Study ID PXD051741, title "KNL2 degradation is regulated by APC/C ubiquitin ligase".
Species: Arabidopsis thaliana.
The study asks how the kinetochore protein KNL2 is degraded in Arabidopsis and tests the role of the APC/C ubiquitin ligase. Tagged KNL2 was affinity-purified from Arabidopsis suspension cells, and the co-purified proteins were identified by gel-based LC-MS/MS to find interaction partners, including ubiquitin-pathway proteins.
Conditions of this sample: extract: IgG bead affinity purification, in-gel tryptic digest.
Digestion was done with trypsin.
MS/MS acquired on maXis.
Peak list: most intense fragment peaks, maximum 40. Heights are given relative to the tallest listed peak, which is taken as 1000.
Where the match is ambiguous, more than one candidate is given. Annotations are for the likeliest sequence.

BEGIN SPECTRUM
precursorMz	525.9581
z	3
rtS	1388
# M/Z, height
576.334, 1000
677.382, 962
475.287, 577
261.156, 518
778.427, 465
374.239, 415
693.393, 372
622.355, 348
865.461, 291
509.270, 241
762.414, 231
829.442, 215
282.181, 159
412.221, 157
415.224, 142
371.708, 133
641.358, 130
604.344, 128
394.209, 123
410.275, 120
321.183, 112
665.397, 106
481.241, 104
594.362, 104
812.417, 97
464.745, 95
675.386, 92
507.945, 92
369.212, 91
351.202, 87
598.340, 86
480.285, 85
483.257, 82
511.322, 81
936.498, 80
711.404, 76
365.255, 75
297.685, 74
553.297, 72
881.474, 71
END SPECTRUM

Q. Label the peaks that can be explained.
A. 261.156 y3 +GGK, 374.239 y4 +I, 475.287 y5 +T, 576.334 y6 +T, 677.382 y7 +T, 778.427 y8 +T, 865.461 y9 +S, 936.498 y10 +A, 711.404 b7, 412.221 b4-H2O, 509.270 b5-H2O, 622.355 b6-H2O, 693.393 b7-H2O, 881.474 b9-H2O, 282.181 int. PLA, 369.212 int. PLAS, 410.275 int. KPLA

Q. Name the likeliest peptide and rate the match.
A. EATKPLASTTTTIGGK - very strong, 99%

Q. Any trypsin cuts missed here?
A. It has none.

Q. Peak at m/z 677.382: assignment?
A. The annotation at m/z 677.382 is y7, which stands for the last 7 residues (TTTIGGK), charge 1+.